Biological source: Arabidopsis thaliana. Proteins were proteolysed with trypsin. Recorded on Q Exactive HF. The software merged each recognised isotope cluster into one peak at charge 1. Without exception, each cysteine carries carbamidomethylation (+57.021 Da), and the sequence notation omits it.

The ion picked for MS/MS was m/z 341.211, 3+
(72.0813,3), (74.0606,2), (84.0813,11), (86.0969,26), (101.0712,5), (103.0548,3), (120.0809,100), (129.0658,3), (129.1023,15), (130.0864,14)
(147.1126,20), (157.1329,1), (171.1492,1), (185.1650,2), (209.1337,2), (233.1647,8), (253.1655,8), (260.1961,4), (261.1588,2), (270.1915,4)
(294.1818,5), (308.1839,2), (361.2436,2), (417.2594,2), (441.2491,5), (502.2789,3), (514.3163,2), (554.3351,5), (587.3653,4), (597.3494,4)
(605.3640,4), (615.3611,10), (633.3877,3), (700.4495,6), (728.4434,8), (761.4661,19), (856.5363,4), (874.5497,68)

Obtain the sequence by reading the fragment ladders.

The precursor's neutral mass is 1020.611 Da, given m/z 341.211 and charge 3+.

y fragments, read from the C-terminus, starting with one water and one proton (19.018):
y1 147.1126: +128.0948 = K
y2 260.1961: +113.0835 = L/I
y3 361.2436: +101.0475 = T
y5 605.3640: +244.1204 = a mass that would fit F + P, or L/I + M
y6 761.4661: +156.1021 = R
y7 874.5497: +113.0836 = L/I
Last y -> MH+ (whole peptide): 147.07 = F

Reading from the N-terminal end, the b series starts at a proton (1.007):
b2 261.1588: +260.1515 = a mass that would fit F + L/I
b3 417.2594: +156.1006 = R
b4 514.3163: +97.0569 = P

Joining the ladders at b 514.3163 and y 361.2436: 147.07 = F

Sequence matched: FLRPFTLK (theoretical mass 1020.612 Da). The masses do not tell L from I, so that choice is not read from the ladders.

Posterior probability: 0.99
Explained peaks:
147.11 → y1+
74.06 → y1++
260.20 → y2+
361.24 → y3+
605.36 → y5+
761.47 → y6+
874.55 → y7+
261.16 → b2+
417.26 → b3+
209.13 → b3++
514.32 → b4+
129.10 → y1-H2O+
130.09 → y1-NH3+
294.18 → y5-H2O++
856.54 → y7-H2O+
233.16 → a2+
270.19 → LR internal
502.28 → RPFT internal
84.08 → immonium K-NH3
86.10 → immonium L/I
120.08 → immonium F